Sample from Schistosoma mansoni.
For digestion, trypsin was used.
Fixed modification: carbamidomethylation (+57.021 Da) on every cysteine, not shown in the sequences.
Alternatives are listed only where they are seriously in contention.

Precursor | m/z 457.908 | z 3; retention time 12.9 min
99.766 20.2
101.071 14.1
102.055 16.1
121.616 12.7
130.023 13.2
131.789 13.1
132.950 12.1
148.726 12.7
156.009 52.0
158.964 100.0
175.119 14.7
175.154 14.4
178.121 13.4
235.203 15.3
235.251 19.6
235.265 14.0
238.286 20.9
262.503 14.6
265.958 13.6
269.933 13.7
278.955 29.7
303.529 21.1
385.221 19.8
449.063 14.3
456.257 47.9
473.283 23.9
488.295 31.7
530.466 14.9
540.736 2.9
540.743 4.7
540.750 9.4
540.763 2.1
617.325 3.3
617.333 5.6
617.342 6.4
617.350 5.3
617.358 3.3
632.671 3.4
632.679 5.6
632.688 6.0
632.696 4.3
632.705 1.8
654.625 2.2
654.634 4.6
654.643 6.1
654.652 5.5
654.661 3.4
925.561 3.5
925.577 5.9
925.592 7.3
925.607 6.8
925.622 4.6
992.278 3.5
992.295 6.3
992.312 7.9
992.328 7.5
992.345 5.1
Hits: {"RVEAQGNEANKR": "90%"}
Modifications: none
Formula: C54H94N22O20
Share of listed intensity explained: 20%
Bond coverage: 5 of 11
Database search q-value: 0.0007
Taxon: Schistosoma mansoni
Precursor neutral mass: 1370.702 Da
Order taken from the database: R1-E3, Q5-N7, A9-K11
Identified fragments: 456.257 is b4 | 488.295 is y4 | 385.221 is b3 | 102.055 is immonium E | 175.119 is y1 | 101.071 is immonium Q | 617.333 is y5